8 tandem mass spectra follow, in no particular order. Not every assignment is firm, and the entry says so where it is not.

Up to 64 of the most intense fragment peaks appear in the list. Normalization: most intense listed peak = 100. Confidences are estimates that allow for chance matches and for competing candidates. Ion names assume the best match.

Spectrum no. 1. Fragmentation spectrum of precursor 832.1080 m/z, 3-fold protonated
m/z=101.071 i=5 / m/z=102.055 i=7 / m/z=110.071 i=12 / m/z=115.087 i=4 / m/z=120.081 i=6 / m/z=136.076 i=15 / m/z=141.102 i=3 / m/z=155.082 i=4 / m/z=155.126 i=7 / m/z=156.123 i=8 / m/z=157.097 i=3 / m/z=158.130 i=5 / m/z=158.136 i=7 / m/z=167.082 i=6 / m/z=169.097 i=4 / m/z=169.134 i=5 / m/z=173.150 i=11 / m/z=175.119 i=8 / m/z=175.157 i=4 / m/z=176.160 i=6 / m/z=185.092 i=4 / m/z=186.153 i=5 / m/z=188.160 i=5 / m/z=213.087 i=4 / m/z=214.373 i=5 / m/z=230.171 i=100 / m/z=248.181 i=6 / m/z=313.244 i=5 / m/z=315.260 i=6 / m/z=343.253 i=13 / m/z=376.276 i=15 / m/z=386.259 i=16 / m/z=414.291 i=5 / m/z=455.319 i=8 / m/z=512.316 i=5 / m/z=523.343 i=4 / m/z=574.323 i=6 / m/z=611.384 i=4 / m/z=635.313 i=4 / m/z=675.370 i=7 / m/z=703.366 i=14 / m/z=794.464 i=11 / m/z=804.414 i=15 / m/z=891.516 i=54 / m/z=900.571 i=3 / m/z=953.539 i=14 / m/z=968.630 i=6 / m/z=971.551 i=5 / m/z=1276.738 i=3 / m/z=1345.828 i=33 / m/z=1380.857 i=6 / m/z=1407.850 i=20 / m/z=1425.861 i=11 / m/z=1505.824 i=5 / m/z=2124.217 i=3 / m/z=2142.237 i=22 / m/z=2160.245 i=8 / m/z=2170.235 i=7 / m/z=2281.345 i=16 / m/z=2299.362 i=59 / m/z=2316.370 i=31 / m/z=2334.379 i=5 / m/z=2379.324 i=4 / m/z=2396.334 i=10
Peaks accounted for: [(120.081, "F immonium"), (230.171, "cleaved tag"), (376.276, "y1"), (512.316, "b3-H3PO4"), (523.343, "y2"), (611.384, "b4-H3PO4"), (794.464, "y5"), (891.516, "y6"), (1345.828, "y8"), (1505.824, "b10-H3PO4")]
Proposed sequence: [TMT6plex]-RGS[Phospho]VSSVS[Phospho]PK[TMT6plex]PPSSFK[TMT6plex], probability 30% / [TMT6plex]-RGS[Phospho]VS[Phospho]SVSPK[TMT6plex]PPSSFK[TMT6plex], probability 15% / [TMT6plex]-RGS[Phospho]VSS[Phospho]VSPK[TMT6plex]PPSSFK[TMT6plex], probability 15% / [TMT6plex]-RGSVS[Phospho]SVS[Phospho]PK[TMT6plex]PPSSFK[TMT6plex], probability 15%
Same sequence; the site is what is uncertain.

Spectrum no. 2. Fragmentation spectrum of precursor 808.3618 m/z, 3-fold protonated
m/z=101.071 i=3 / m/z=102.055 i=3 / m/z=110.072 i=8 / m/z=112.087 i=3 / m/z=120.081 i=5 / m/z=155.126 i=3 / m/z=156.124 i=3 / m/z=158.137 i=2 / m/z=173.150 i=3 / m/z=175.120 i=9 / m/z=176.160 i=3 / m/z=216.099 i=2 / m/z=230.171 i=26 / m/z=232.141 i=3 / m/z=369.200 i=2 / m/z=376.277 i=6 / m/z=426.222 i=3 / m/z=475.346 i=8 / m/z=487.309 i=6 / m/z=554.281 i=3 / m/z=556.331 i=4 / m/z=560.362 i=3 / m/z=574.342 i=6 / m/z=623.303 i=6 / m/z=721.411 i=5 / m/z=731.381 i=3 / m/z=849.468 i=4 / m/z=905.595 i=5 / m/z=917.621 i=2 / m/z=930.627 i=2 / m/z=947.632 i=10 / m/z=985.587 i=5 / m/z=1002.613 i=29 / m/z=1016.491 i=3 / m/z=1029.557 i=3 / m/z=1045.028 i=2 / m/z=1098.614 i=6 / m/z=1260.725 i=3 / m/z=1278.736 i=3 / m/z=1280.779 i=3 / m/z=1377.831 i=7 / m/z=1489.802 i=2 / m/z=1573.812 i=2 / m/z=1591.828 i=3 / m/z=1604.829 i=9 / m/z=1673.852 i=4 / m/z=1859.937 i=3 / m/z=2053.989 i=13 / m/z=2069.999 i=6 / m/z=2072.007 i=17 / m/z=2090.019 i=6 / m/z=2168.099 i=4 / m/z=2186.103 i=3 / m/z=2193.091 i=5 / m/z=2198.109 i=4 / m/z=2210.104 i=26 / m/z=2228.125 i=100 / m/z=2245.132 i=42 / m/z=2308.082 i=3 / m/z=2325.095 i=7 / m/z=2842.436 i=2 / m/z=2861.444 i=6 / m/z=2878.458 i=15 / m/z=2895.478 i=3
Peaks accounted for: [(101.071, "Q immonium"), (102.055, "a1"), (110.072, "H immonium"), (112.087, "R-NH3 immonium"), (120.081, "F immonium"), (175.120, "y1"), (230.171, "cleaved tag"), (232.141, "y2"), (369.200, "y3"), (426.222, "y4"), (487.309, "b2"), (554.281, "y5"), (556.331, "b3-H2O"), (574.342, "b3"), (623.303, "y6-H3PO4"), (721.411, "b4"), (849.468, "b5"), (1489.802, "b11-H3PO4"), (1604.829, "b12-H3PO4")]
Proposed sequence: [Acetyl]-SK[TMT6plex]SFQQSSLS[Phospho]RDS[Phospho]QGHGR, probability 40% / [Acetyl]-SK[TMT6plex]SFQQS[Phospho]SLSRDS[Phospho]QGHGR, probability 30% / [Acetyl]-SK[TMT6plex]SFQQSS[Phospho]LSRDS[Phospho]QGHGR, probability 25%
Same sequence; the site is what is uncertain.

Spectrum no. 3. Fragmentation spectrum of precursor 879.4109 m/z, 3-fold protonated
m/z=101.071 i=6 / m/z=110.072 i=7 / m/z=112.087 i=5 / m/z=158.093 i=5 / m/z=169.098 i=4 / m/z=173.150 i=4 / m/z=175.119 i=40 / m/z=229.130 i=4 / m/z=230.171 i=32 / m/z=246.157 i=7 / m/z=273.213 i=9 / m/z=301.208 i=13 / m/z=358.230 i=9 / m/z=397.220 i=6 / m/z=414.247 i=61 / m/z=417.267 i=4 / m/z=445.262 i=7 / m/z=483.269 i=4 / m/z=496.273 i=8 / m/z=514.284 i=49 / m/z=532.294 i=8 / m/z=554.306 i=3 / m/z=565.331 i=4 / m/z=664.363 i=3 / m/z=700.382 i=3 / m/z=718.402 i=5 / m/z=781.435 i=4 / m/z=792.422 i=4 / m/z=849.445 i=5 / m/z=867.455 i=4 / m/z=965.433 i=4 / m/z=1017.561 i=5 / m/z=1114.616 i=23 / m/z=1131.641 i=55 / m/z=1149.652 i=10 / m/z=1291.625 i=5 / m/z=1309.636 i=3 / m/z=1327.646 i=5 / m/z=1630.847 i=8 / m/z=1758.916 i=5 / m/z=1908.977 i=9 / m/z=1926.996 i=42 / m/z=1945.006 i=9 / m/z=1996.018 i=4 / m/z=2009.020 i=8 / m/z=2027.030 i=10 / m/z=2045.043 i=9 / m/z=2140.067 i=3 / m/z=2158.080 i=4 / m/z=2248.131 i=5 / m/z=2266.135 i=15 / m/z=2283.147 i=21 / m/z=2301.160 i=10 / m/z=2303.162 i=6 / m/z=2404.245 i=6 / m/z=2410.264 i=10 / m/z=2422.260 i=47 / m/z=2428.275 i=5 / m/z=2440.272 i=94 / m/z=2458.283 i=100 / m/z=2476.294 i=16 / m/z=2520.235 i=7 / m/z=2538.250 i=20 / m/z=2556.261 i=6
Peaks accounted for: [(101.071, "Q immonium"), (112.087, "R-NH3 immonium"), (158.093, "y1-NH3"), (175.119, "y1"), (229.130, "y2-NH3"), (230.171, "cleaved tag"), (246.157, "y2"), (273.213, "a1"), (301.208, "b1"), (358.230, "b2"), (397.220, "y4-NH3"), (414.247, "y4"), (417.267, "a3"), (445.262, "b3"), (483.269, "y5-H3PO4"), (514.284, "b4-H3PO4"), (554.306, "y6-H3PO4"), (781.435, "y8-H3PO4"), (867.455, "b8-H3PO4"), (965.433, "b8"), (1131.641, "y11-H3PO4"), (1309.636, "b12-H3PO4"), (1630.847, "y16-H3PO4"), (1758.916, "y17-H3PO4"), (1926.996, "y19-H3PO4")]
Proposed sequence: [TMT6plex]-AGSS[Phospho]PAQGAQNEPPRLNAS[Phospho]PAAR, probability 99%
Theoretical neutral mass: 2635.2108 Da | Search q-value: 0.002

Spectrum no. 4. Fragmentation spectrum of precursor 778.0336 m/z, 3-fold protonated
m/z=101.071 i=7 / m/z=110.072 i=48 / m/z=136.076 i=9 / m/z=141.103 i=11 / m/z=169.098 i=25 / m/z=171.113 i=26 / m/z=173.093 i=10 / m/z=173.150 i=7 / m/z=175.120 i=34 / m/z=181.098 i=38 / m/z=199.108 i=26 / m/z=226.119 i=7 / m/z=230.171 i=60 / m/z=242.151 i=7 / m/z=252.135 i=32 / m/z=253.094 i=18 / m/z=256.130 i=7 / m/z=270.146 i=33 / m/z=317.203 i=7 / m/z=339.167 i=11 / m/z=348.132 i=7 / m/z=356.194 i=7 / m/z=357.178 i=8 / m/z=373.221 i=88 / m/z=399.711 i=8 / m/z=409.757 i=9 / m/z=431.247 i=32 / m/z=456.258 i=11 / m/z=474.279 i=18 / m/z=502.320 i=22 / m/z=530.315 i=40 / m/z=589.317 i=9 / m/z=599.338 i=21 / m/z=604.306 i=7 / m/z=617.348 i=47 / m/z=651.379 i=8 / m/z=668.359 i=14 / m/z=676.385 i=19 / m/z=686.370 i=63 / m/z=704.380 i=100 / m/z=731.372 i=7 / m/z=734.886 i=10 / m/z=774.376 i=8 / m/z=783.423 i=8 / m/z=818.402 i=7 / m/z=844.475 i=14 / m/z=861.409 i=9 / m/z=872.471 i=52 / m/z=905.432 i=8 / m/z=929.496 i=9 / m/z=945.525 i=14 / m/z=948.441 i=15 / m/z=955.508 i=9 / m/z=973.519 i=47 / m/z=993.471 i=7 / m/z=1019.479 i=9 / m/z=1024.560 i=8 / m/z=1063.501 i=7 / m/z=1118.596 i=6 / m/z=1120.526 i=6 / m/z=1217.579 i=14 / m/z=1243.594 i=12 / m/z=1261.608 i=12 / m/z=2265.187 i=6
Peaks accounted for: [(141.103, "internal PA-CO"), (169.098, "internal PA"), (171.113, "internal TP-CO"), (173.093, "internal AT"), (175.120, "y1"), (181.098, "internal TP-H2O"), (199.108, "internal TP"), (230.171, "cleaved tag"), (252.135, "internal PAT-H2O"), (256.130, "internal SPA"), (270.146, "internal PAT"), (317.203, "b1"), (356.194, "y3-NH3"), (357.178, "internal SPAT"), (373.221, "y3"), (431.247, "b2"), (456.258, "y4-H3PO4"), (502.320, "a3"), (530.315, "b3"), (599.338, "b4-H2O"), (617.348, "b4"), (676.385, "a5"), (686.370, "b5-H2O"), (704.380, "b5"), (731.372, "y7-H3PO4"), (783.423, "b6-H2O"), (818.402, "y8-H3PO4"), (844.475, "a7"), (872.471, "b7"), (905.432, "y9-H3PO4"), (945.525, "a8"), (955.508, "b8-H2O"), (973.519, "b8"), (1063.501, "y11-H3PO4"), (1261.608, "y13-H3PO4")]
Proposed sequence: [TMT6plex]-SNVSSPATPTASSSSSTT[Phospho]PTR, probability 85% / [TMT6plex]-SNVSSPATPTASSSS[Phospho]STTPTR, probability 5%
Same sequence; the site is what is uncertain.
Theoretical neutral mass: 2331.0794 Da

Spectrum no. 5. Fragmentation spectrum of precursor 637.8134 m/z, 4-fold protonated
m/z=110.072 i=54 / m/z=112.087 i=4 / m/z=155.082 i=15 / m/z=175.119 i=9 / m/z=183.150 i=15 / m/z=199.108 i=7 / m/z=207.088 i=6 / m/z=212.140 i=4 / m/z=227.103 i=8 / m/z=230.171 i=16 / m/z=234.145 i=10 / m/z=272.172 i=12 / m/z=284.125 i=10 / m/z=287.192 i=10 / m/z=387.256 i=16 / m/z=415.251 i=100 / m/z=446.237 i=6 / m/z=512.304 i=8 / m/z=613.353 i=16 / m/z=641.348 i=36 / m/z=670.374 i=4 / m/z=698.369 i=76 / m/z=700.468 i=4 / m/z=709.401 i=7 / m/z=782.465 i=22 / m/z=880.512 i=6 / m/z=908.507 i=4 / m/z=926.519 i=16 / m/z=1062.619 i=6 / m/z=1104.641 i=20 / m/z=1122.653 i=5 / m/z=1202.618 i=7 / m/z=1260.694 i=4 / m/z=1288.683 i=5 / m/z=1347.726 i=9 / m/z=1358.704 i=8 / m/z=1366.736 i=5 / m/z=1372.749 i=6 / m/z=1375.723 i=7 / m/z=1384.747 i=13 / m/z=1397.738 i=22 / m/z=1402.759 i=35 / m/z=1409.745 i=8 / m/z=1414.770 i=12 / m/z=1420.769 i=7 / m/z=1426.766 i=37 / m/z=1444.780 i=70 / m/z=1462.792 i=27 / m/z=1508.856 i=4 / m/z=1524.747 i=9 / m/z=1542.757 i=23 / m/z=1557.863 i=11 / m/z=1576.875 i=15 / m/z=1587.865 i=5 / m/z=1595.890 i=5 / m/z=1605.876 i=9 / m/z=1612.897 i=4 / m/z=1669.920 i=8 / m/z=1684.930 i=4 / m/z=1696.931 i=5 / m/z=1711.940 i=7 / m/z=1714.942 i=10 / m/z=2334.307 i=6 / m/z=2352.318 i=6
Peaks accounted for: [(112.087, "R-NH3 immonium"), (175.119, "y1"), (230.171, "cleaved tag"), (272.172, "y2"), (284.125, "internal PEG"), (287.192, "b1"), (387.256, "a2"), (415.251, "b2"), (512.304, "b3"), (613.353, "a4"), (641.348, "b4"), (670.374, "a5"), (698.369, "b5"), (782.465, "y7"), (880.512, "a7"), (908.507, "b7"), (1104.641, "y10-H3PO4"), (1202.618, "y10"), (1542.757, "y14-H3PO4")]
Proposed sequence: [TMT6plex]-GQPEGPLPSSS[Phospho]PRS[Phospho]PSGLRPR, probability 70% / [TMT6plex]-GQPEGPLPS[Phospho]SSPRS[Phospho]PSGLRPR, probability 10% / [TMT6plex]-GQPEGPLPSS[Phospho]SPRS[Phospho]PSGLRPR, probability 10%
Same sequence; the site is what is uncertain.

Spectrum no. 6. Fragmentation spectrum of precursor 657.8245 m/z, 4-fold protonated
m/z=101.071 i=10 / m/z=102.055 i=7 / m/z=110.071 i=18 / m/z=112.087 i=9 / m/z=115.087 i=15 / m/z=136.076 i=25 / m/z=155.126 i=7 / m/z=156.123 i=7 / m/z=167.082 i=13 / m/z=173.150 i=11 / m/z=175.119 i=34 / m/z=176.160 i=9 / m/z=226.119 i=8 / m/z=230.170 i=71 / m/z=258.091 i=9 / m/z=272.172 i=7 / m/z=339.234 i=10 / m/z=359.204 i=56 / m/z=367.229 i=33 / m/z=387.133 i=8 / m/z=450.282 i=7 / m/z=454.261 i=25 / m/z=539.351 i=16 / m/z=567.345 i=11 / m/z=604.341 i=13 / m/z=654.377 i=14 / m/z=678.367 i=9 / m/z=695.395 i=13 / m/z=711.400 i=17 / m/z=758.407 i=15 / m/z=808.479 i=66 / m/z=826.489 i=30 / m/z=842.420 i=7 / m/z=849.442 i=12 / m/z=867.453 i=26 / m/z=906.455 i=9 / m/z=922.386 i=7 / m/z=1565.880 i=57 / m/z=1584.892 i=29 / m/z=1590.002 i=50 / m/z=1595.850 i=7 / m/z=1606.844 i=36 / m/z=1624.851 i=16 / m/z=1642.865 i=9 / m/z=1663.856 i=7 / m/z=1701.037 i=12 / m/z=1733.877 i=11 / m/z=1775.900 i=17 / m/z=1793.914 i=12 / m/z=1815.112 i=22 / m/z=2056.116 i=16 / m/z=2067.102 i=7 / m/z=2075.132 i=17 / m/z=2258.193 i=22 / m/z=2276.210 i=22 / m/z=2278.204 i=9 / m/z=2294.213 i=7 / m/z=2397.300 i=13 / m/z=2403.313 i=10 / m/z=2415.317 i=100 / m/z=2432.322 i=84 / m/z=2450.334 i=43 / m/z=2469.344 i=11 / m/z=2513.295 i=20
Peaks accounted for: [(110.071, "H immonium"), (112.087, "R-NH3 immonium"), (175.119, "y1"), (230.170, "cleaved tag"), (339.234, "a1"), (359.204, "y3"), (367.229, "b1"), (454.261, "b2"), (539.351, "a3"), (567.345, "b3"), (654.377, "b4"), (695.395, "y6-H3PO4"), (711.400, "b5"), (758.407, "internal PGMK[TMT6plex]D"), (808.479, "y7-H3PO4"), (867.453, "b7-H3PO4"), (906.455, "y7"), (1565.880, "y12-H3PO4"), (1624.851, "b12-H3PO4"), (1663.856, "y12")]
Proposed sequence: [TMT6plex]-HSLSGSS[Phospho]PGMK[TMT6plex]DIPRT[Phospho]PSR, probability 85% / [TMT6plex]-HSLSGS[Phospho]SPGMK[TMT6plex]DIPRT[Phospho]PSR, probability 15%
Same sequence; the site is what is uncertain.
Theoretical neutral mass: 2627.2698 Da

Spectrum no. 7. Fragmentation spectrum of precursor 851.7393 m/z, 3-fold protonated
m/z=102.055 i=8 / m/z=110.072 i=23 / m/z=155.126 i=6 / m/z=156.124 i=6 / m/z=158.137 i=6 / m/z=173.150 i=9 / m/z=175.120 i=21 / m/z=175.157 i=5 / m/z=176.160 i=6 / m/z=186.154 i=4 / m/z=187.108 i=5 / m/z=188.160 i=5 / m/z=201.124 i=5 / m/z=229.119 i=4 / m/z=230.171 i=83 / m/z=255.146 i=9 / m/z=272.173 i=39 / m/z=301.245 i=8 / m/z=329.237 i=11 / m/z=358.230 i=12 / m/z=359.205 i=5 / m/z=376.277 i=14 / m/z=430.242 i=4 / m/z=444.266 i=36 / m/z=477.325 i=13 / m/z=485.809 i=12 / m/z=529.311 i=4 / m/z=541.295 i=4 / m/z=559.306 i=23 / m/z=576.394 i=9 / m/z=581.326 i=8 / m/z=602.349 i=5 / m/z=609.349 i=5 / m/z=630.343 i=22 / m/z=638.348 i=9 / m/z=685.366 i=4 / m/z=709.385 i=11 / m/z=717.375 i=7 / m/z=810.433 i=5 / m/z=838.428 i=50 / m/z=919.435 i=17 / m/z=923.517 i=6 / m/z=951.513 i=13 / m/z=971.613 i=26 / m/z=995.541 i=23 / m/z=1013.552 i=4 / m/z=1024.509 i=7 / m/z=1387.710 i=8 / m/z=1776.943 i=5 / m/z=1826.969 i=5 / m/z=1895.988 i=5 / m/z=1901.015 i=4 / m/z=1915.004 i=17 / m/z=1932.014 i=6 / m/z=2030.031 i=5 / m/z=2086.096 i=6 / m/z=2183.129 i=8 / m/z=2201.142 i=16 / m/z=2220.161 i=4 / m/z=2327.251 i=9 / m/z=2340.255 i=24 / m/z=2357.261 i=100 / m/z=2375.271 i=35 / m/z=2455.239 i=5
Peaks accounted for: [(102.055, "E immonium"), (110.072, "H immonium"), (175.120, "y1"), (230.171, "cleaved tag"), (255.146, "y2-NH3"), (272.173, "y2"), (301.245, "a1"), (329.237, "b1"), (359.205, "y3"), (430.242, "y4"), (444.266, "b2"), (529.311, "y5"), (581.326, "b3"), (638.348, "b4"), (685.366, "y7-H3PO4"), (709.385, "b5"), (810.433, "a6"), (838.428, "b6"), (923.517, "a7"), (951.513, "b7"), (995.541, "y10-H3PO4")]
Proposed sequence: [TMT6plex]-VDHGAEIITQS[Phospho]PGRS[Phospho]SVASPR, probability 35% / [TMT6plex]-VDHGAEIITQS[Phospho]PGRSS[Phospho]VASPR, probability 35% / [TMT6plex]-VDHGAEIIT[Phospho]QSPGRS[Phospho]SVASPR, probability 10% / [TMT6plex]-VDHGAEIIT[Phospho]QSPGRSS[Phospho]VASPR, probability 10%
Same sequence; the site is what is uncertain.

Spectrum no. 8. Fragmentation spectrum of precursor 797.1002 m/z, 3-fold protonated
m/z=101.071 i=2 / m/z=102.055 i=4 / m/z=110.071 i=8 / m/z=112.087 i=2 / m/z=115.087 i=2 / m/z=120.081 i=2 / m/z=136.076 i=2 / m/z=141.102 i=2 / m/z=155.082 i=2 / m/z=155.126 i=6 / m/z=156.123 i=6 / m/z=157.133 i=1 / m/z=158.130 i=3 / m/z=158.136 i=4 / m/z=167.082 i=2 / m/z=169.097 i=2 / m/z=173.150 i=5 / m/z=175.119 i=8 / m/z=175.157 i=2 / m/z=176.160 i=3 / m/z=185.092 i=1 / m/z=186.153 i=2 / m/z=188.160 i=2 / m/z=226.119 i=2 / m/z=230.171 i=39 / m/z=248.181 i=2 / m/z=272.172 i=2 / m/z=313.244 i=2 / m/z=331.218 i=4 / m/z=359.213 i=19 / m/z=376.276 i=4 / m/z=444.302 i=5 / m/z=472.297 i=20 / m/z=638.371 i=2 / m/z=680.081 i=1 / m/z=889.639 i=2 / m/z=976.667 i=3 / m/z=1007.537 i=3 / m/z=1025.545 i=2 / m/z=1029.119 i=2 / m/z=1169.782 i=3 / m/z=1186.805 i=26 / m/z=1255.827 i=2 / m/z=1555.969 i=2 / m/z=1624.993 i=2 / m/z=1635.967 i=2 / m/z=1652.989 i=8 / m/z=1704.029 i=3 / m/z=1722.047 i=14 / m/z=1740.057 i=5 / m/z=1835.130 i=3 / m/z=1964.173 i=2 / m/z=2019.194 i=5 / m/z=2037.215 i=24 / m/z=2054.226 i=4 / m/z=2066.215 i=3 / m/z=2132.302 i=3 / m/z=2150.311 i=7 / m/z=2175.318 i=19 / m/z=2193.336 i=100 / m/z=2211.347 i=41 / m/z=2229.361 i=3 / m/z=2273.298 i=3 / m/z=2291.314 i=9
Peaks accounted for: [(101.071, "Q immonium"), (102.055, "E immonium"), (112.087, "R-NH3 immonium"), (175.119, "y1"), (230.171, "cleaved tag"), (331.218, "a1"), (359.213, "b1"), (444.302, "a2"), (472.297, "b2"), (638.371, "b4-H3PO4"), (889.639, "y3"), (976.667, "y4"), (1007.537, "y13-NH3^2"), (1169.782, "y6-NH3"), (1186.805, "y6"), (1255.827, "y7-H3PO4"), (1555.969, "y10-H3PO4")]
Proposed sequence: [TMT6plex]-EIPS[Phospho]ATQS[Phospho]PISK[TMT6plex]K[TMT6plex]R, probability 85% / [TMT6plex]-EIPS[Phospho]AT[Phospho]QSPISK[TMT6plex]K[TMT6plex]R, probability 5%
Same sequence; the site is what is uncertain.
Theoretical neutral mass: 2388.2788 Da

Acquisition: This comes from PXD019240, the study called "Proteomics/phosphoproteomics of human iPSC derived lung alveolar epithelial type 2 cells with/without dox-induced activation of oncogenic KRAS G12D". The material is from Homo sapiens. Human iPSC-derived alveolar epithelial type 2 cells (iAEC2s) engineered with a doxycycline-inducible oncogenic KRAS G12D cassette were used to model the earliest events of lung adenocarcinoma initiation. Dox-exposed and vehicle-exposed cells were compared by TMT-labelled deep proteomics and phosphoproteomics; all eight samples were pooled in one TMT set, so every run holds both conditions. Digestion: trypsin. Measured on Q Exactive HF-X. Charge deconvolution was applied to those fragments whose charge was readable.